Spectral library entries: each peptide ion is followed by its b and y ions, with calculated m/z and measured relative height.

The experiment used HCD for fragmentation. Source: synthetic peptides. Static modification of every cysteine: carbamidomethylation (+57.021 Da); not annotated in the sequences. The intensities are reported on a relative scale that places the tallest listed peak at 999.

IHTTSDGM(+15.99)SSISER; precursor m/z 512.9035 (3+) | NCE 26
175.119 <73>(y1)  251.150 <281>(b2)
252.642 <33>(y4^2)  296.158 <16>(y5^2)
304.162 <68>(y2)  328.156 <13>(b6^2)
339.674 <62>(y6^2)  352.198 <49>(b3)
356.667 <116>(b7^2)  391.194 <886>(y3)
413.192 <85>(y7^2)  430.184 <248>(b8^2)
441.703 <60>(y8^2)  453.246 <23>(b4)
473.700 <59>(b9^2)  504.278 <865>(y4)
517.216 <18>(b10^2)  540.278 <29>(b5)
542.732 <5>(y10^2)  591.310 <602>(y5)
617.274 <21>(b12^2)  643.780 <21>(y12^2)
655.305 <114>(b6)  678.342 <999>(y6)
712.326 <720>(b7)  825.377 <14>(y7)
859.361 <171>(b8)  882.399 <5>(y8)
946.393 <38>(b9)  997.425 <31>(y9)
1033.426 <38>(b10)  1084.458 <7>(y10)

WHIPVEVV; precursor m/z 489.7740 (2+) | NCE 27
118.086 <339>(y1)  217.155 <280>(y2)
317.179 <32>(b5^2)  324.146 <153>(b2)
346.197 <8>(y3)  381.700 <149>(b6^2)
431.235 <65>(b7^2)  437.230 <541>(b3)
534.282 <20>(b4)  542.318 <8>(y5)
633.351 <152>(b5)  762.393 <999>(b6)
861.462 <414>(b7)

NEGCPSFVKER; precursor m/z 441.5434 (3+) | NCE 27
175.119 <37>(y1)  216.632 <9>(y3^2)
244.093 <85>(b2)  266.166 <22>(y4^2)
301.114 <14>(b3)  304.162 <33>(y2)
339.700 <29>(y5^2)  383.216 <79>(y6^2)
431.743 <999>(y7^2)  461.145 <6>(b4)
511.758 <148>(y8^2)  531.325 <83>(y4)
540.269 <267>(y9^2)  604.790 <65>(y10^2)
678.393 <71>(y5)  765.425 <66>(y6)
862.478 <294>(y7)  1022.509 <1>(y8)

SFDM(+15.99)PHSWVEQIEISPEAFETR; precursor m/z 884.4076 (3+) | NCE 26
405.209 <45>(y3)  425.209 <319>(y7^2)
468.725 <98>(y8^2)  616.756 <121>(b10^2)
623.315 <93>(y5)  680.785 <509>(b11^2)
737.327 <217>(b12^2)  801.848 <425>(b13^2)
849.410 <991>(y7)  858.390 <122>(b14^2)
901.906 <117>(b15^2)  936.442 <999>(y8)
1004.393 <37>(b8)  1049.526 <484>(y9)
1103.462 <156>(b9)  1178.569 <500>(y10)
1232.504 <170>(b10)  1291.653 <113>(y11)
1360.563 <233>(b11)  1473.647 <78>(b12)
1602.689 <99>(b13)

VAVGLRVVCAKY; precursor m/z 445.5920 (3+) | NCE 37
171.113 <999>(b2)  182.081 <202>(y1)
270.181 <27>(b3)  310.176 <474>(y2)
381.213 <69>(y3)  533.297 <120>(y9^2)
541.244 <95>(y4)  582.832 <83>(y10^2)
618.350 <83>(y11^2)  695.456 <291>(b7)
895.482 <34>(y7)  1008.566 <23>(y8)
1065.587 <206>(y9)

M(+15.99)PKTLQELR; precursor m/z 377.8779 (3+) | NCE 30
175.119 <852>(y1)  288.203 <566>(y2)
373.190 <26>(b3)  417.246 <999>(y3)
444.269 <85>(y7^2)  474.238 <116>(b4)
545.304 <422>(y4)  587.322 <22>(b5)
658.388 <130>(y5)  759.436 <293>(y6)
887.531 <56>(y7)

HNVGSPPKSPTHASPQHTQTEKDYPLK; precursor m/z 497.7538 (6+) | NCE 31
147.113 <191>(y1)  252.109 <90>(b2)
260.197 <33>(y2)  351.178 <34>(b3)
357.250 <122>(y3)  408.199 <81>(b4)
413.879 <43>(b12^3)  437.558 <46>(b13^3)
452.735 <36>(b9^2)  466.569 <40>(b14^3)
495.231 <232>(b5)  497.266 <999>(y8^2)
520.313 <64>(y4)  528.939 <83>(y13^3)
541.606 <30>(b16^3)  551.786 <26>(b11^2)
557.949 <42>(y14^3)  561.295 <36>(y9^2)
611.819 <88>(y10^2)  635.340 <45>(y5)
680.349 <79>(y11^2)  765.057 <36>(y20^3)
792.904 <47>(y13^2)  836.420 <35>(y14^2)
871.939 <30>(y15^2)

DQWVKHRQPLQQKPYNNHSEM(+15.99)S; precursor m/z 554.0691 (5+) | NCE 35
106.050 <645>(y1)  244.093 <999>(b2)
253.085 <86>(y2)  360.190 <33>(b8^3)
392.540 <22>(b9^3)  408.177 <11>(y10^3)
430.172 <257>(b3)  430.235 <40>(b10^3)
472.921 <48>(b11^3)  475.751 <52>(b7^2)
529.241 <71>(b4)  539.781 <184>(b8^2)
547.714 <18>(y9^2)  588.307 <87>(b9^2)
590.657 <44>(b14^3)  644.849 <155>(b10^2)
645.011 <17>(b15^3)  657.336 <45>(b5)
683.026 <47>(b16^3)  708.878 <229>(b11^2)
721.040 <78>(b17^3)  746.699 <27>(y18^3)
766.726 <72>(b18^3)  772.908 <170>(b12^2)
836.955 <82>(b13^2)

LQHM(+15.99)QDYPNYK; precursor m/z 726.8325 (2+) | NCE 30
147.113 <212>(y1)  242.150 <168>(b2)
310.176 <331>(y2)  379.209 <439>(b3)
424.219 <59>(y3)  521.272 <764>(y4)
526.244 <51>(b4)  606.261 <999>(y9^2)
684.335 <596>(y5)  769.330 <190>(b6)
799.362 <70>(y6)  927.421 <151>(y7)
932.393 <411>(b7)  1074.456 <212>(y8)
1143.489 <54>(b9)  1211.515 <220>(y9)

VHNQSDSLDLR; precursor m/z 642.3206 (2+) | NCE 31
175.119 <80>(y1)  237.135 <696>(b2)
288.203 <822>(y2)  351.178 <187>(b3)
403.230 <26>(y3)  479.236 <53>(b4)
566.268 <11>(b5)  592.786 <719>(y10^2)
603.346 <164>(y5)  681.295 <34>(b6)
718.373 <75>(y6)  805.405 <233>(y7)
933.464 <251>(y8)  996.438 <174>(b9)
1047.506 <999>(y9)

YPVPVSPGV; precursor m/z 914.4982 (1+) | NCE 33
118.086 <1>(y1)  175.108 <49>(y2)
261.123 <429>(b2)  272.160 <999>(y3)
359.193 <719>(y4)  360.192 <349>(b3)
457.245 <144>(b4)  458.261 <7>(y5)
555.314 <545>(y6)  556.313 <114>(b5)
643.345 <97>(b6)  654.382 <30>(y7)
740.398 <4>(b7)  751.435 <18>(y8)
797.419 <8>(b8)

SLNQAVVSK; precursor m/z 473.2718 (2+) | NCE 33
147.113 <132>(y1)  201.123 <379>(b2)
234.145 <454>(y2)  315.166 <43>(b3)
333.213 <472>(y3)  373.214 <26>(y7^2)
432.282 <327>(y4)  443.225 <18>(b4)
503.319 <452>(y5)  514.262 <43>(b5)
631.377 <241>(y6)  745.420 <999>(y7)
858.504 <16>(y8)

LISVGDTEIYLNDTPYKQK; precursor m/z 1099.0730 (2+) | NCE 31
147.113 <67>(y1)  227.175 <434>(b2)
275.171 <188>(y2)  314.207 <460>(b3)
403.266 <164>(y3)  470.297 <58>(b5)
566.330 <33>(y4)  585.324 <43>(b6)
635.327 <44>(y10^2)  663.382 <940>(y5)
686.372 <53>(b7)  764.430 <587>(y6)
806.914 <135>(y13^2)  815.415 <177>(b8)
864.428 <61>(y14^2)  879.457 <176>(y7)
892.939 <256>(y15^2)  928.499 <95>(b9)
942.473 <221>(y16^2)  985.989 <549>(y17^2)
993.500 <489>(y8)  1042.531 <67>(y18^2)
1091.562 <82>(b10)  1106.584 <503>(y9)
1269.647 <999>(y10)  1382.731 <450>(y11)
1511.774 <205>(y12)  1612.822 <223>(y13)
1727.849 <135>(y14)  1784.870 <446>(y15)
1883.938 <51>(y16)  1970.971 <94>(y17)

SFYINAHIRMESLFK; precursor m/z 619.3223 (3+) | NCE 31
147.113 <102>(y1)  235.108 <248>(b2)
294.181 <96>(y2)  398.171 <94>(b3)
407.265 <15>(y3)  455.744 <12>(y7^2)
494.297 <46>(y4)  511.255 <7>(b4)
512.286 <18>(y8^2)  551.793 <9>(b9^2)
580.816 <45>(y9^2)  616.334 <79>(y10^2)
623.340 <13>(y5)  673.356 <508>(y11^2)
725.351 <33>(b12^2)  729.898 <599>(y12^2)
754.380 <12>(y6)  781.893 <12>(b13^2)
811.430 <999>(y13^2)  833.394 <9>(b7)
855.427 <8>(b14^2)  884.964 <24>(y14^2)
1160.625 <19>(y9)  1231.662 <9>(y10)
1345.704 <19>(y11)